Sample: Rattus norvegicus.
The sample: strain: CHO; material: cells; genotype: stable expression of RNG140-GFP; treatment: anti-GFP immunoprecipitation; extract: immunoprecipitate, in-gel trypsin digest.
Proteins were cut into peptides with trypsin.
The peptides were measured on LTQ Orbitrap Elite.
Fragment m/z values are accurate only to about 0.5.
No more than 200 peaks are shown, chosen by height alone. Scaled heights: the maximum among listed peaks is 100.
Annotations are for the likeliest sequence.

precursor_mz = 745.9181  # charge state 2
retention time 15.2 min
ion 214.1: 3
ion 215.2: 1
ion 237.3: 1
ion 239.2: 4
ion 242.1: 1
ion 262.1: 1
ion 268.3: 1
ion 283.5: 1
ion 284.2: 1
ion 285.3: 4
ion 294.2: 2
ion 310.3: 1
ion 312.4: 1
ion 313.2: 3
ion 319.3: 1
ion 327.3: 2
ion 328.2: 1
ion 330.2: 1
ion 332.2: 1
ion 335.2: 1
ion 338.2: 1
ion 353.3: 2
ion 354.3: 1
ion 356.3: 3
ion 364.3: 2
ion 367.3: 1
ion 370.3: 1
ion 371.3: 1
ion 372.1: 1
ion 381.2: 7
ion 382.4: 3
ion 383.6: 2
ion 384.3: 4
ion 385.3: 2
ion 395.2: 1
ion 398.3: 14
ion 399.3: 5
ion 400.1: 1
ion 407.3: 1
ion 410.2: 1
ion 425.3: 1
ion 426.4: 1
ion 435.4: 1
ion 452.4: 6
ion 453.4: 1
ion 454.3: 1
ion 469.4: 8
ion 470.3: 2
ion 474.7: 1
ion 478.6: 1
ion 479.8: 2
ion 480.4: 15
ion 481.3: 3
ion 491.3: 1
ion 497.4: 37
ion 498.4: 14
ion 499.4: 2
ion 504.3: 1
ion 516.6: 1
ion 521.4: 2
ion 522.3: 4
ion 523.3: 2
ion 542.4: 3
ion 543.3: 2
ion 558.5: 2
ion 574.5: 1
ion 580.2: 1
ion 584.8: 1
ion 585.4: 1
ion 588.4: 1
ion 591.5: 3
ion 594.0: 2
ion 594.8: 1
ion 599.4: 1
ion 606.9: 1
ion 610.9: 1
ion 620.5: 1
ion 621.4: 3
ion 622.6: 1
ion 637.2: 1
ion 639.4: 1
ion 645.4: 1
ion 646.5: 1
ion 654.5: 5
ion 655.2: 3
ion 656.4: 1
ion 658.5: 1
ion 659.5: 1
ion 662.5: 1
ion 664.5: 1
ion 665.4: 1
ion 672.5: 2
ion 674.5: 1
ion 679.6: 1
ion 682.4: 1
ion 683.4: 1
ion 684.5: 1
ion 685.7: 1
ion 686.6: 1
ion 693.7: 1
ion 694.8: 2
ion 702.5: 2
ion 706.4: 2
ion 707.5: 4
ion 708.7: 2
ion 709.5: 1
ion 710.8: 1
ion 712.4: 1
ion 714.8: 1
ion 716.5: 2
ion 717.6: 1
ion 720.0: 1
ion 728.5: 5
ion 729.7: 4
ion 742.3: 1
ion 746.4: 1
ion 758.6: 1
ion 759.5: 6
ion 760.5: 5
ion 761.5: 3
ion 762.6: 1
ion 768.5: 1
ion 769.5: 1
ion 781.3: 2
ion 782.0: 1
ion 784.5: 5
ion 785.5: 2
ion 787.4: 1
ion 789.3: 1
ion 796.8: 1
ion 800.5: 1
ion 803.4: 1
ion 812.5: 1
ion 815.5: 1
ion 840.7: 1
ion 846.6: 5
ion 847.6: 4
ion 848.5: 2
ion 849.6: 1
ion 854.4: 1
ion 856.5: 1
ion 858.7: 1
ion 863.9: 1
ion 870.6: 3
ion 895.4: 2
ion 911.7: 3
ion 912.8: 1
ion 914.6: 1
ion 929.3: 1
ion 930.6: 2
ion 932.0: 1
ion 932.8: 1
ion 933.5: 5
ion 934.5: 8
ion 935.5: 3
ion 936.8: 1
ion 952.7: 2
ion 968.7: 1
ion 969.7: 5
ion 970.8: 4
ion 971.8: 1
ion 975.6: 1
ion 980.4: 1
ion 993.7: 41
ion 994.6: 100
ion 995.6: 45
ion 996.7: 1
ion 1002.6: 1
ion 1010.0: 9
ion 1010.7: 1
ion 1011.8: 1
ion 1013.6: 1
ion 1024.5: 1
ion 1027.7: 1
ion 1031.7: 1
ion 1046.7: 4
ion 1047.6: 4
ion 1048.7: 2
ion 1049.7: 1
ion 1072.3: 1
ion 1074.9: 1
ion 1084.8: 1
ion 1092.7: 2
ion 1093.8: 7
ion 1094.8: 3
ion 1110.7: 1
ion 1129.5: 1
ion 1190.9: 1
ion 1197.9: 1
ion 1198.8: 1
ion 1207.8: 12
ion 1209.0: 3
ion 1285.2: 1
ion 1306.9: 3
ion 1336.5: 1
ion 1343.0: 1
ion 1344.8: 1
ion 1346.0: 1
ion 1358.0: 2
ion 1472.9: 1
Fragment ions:
294.2  y2 +M(+15.99)K
522.3  y4 +N(+0.98)L
621.4  y5 +V
784.5  y6 +Y
994.6  y8 +PL
1207.8  y10 +NV
1306.9  y11 +V
398.3  b4
497.4  b5 +V
707.5  b7 +PL
870.6  b8 +Y
969.7  b9 +V
381.2  b4-NH3
480.4  b5-NH3
952.7  b9-NH3
469.4  a5
399.3  b4 isotope
481.3  b5-NH3 isotope
498.4  b5 isotope
622.6  y5 isotope
708.7  b7 isotope
785.5  y6 isotope
970.8  b9 isotope
995.6  y8 isotope
1209.0  y10 isotope
Top candidate: LAVNVPLYVN(+0.98)LM(+15.99)K 95%
Calculated monoisotopic mass: 1489.8214 Da
Error: +0.1 ppm
Cleavages seen: 8 of 12
Neutral mass: 1489.822 Da